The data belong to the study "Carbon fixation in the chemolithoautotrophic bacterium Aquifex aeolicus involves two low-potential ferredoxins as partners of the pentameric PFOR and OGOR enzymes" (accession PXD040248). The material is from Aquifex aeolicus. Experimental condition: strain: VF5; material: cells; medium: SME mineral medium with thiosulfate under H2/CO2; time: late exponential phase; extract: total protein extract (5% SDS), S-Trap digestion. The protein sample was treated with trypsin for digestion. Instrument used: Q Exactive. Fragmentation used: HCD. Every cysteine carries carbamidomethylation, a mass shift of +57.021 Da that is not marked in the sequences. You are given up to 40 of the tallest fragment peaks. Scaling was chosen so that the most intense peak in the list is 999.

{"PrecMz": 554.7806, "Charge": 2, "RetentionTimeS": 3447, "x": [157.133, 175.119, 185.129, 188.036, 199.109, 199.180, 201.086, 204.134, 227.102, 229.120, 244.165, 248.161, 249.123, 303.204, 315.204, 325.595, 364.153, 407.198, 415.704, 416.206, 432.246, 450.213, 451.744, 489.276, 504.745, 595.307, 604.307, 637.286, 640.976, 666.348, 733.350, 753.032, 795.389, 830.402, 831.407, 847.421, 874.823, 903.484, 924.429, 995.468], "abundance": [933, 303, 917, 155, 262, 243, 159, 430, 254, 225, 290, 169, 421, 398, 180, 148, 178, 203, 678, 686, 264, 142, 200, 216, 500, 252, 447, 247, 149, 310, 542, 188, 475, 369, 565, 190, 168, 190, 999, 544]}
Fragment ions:
204.134 y2
303.204 y3
432.246 y4
595.307 y5
666.348 y6
795.389 y7
924.429 y8
995.468 y9
185.129 b2
157.133 a2
364.153 int. EAY
First choice: LAEEAYEVGK [99%]
Molecular formula: C49H77N11O18 | Calculated monoisotopic mass: 1107.5448 Da | Error: +1.7 ppm | Share of listed intensity explained: 40% | Bonds covered: 8 of 9 | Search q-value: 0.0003 | Peptide ends: one end was not made by the enzyme | Order taken from the database: G9-K10